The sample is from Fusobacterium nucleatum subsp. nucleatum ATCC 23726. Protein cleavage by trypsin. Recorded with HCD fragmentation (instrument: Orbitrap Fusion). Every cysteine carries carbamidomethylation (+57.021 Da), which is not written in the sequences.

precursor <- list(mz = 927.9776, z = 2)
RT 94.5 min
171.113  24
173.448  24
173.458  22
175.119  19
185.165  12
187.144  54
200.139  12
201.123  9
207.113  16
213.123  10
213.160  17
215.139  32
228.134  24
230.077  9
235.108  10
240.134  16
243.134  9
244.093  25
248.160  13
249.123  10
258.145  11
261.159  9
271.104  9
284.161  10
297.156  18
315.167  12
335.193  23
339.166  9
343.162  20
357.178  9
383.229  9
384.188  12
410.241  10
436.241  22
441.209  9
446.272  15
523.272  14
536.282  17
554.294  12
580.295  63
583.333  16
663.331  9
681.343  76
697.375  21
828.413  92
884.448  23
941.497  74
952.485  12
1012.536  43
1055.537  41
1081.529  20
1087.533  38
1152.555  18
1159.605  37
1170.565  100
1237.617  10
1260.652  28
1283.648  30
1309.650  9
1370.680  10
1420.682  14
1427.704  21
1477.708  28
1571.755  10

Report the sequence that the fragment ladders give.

For the precursor at m/z 927.9776 in charge state 2+, the neutral mass is 1853.941 Da.

Reading from the C-terminal end, the y series starts at water plus a proton (19.018):
y2 248.160: +229.142 = maybe K + T; order not shown
y3 335.193: +87.033 = S
y4 436.241: +101.048 = T
y5 523.272: +87.031 = S
y6 580.295: +57.023 = G
y7 681.343: +101.048 = T
y8 828.413: +147.070 = F
y9 941.497: +113.084 = L/I
y10 1055.537: +114.040 = N
y11 1170.565: +115.028 = perhaps D
y12 1283.648: +113.083 = L/I
y13 1370.680: +87.032 = S
y14 1427.704: +57.024 = G
y16 1571.755: +144.051 = maybe G + S; order not shown
MH+ - last y ion: 283.19 = a stretch of undetermined residues

Result: <283.19><144.051>GSL<115.028>NLFTGSTS<229.142>, incomplete where a mass is shown. Read L as L or I.

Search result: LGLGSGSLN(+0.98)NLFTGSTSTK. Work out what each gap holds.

283.19 = LGL (calculated 283.190)
144.051 = GS (calculated 144.053)
115.028 = N(+0.98) (calculated 115.027)
229.142 = TK (calculated 229.143)
The peptide's calculated mass is 1853.937 Da.

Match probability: 0.95
Peaks accounted for: {"171.11": "b2", "200.14": "int(NL-CO)", "201.12": "int(SL)", "228.13": "int(NL)", "230.08": "int(N(+0.98)N)", "240.13": "int(LGS-H2O)", "248.16": "y2", "249.12": "int(FT)", "258.15": "int(LGS)", "261.16": "int(LF)", "315.17": "int(GLGS)", "335.19": "y3", "343.16": "int(LN(+0.98)N)", "410.24": "b5-H2O", "436.24": "y4", "523.27": "y5", "554.29": "b7-H2O", "580.30": "y6", "663.33": "y7-H2O", "681.34": "y7", "828.41": "y8", "941.50": "y9", "1055.54": "y10", "1152.56": "y11-H2O", "1170.57": "y11", "1283.65": "y12", "1370.68": "y13", "1427.70": "y14", "1571.76": "y16"}